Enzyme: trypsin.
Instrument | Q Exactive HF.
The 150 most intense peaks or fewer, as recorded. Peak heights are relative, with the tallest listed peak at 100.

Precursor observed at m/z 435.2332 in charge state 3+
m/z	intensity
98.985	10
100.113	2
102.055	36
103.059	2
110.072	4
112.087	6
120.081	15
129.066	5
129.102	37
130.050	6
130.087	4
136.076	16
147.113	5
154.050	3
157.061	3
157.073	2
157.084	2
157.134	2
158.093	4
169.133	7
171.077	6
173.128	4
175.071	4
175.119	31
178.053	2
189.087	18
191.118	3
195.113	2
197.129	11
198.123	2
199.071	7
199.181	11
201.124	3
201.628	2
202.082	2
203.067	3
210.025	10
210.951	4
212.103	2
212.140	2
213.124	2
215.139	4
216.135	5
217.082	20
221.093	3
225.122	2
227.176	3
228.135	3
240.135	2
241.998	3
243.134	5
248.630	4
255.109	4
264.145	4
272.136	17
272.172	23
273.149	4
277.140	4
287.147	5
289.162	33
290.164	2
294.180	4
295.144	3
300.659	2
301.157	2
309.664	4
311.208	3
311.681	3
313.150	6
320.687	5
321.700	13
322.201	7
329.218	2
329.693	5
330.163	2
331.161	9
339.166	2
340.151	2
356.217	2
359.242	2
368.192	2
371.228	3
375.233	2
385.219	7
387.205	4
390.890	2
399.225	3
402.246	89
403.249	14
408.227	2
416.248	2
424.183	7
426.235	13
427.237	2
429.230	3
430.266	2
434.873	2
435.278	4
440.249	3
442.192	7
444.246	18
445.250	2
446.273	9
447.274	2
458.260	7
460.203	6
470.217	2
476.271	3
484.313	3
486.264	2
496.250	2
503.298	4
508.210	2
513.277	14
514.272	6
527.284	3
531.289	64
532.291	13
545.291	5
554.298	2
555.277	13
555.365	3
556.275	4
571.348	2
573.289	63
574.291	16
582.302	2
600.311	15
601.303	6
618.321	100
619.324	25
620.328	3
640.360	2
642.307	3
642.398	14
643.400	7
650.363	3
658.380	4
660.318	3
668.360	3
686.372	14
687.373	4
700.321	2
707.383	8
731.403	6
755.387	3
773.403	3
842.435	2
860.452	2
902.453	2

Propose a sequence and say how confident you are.
N(deam)SKIEISELNR - 99%

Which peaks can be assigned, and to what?
  102.055 imm E
  103.059 imm E isotope
  112.087 imm R-NH3
  158.093 y1-NH3
  173.128 IS-CO internal
  175.071 a2
  175.119 y1
  189.087 SE-CO internal
  198.123 SK-H2O internal
  199.071 SE-H2O internal
  201.124 IS internal
  203.067 b2
  215.139 IE-CO internal
  216.135 SK internal
  217.082 SE internal
  225.122 IE-H2O internal
  228.135 LN internal
  243.134 IE internal
  272.136 y2-NH3
  287.147 b5++
  289.162 y2
  290.164 y2 isotope
  300.659 y5-H2O++
  309.664 y5++
  311.208 SKI-H2O internal
  313.150 b3-H2O
  329.218 SKI internal
  330.163 EIS internal
  331.161 b3
  356.217 IEI internal
  371.228 KIE internal
  385.219 y3-NH3
  387.205 b7++
  402.246 y3
  403.249 y3 isotope
  416.248 a4
  426.235 b4-H2O
  427.237 b4-H2O isotope
  429.230 precursor-H2O+++
  444.246 b4
  445.250 b4 isotope
  458.260 SKIE internal
  484.313 KIEI internal
  513.277 y4-H2O
  531.289 y4
  532.291 y4 isotope
  545.291 a5
  555.277 b5-H2O
  556.275 b5-H2O isotope
  573.289 b5
  574.291 b5 isotope
  600.311 y5-H2O
  618.321 y5
  619.324 y5 isotope
  620.328 y5 2nd isotope
  658.380 a6
  668.360 b6-H2O
  686.372 b6
  687.373 b6 isotope
  731.403 y6
  755.387 b7-H2O
  773.403 b7
  842.435 y7-H2O
  860.452 y7
  902.453 b8

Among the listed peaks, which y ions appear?
y1, y2, y3, y4, y5, y6 and y7.

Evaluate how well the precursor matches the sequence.
The mass error is -0.1 ppm, as the calculated m/z is 435.2333.

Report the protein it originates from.
Keratin, type II cytoskeletal 1 (KRT1, P04264), residues 393 to 403.

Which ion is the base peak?
The peak at m/z 618.321 is assigned to y5, which represents the last 5 residues (SELNR), charge 1+.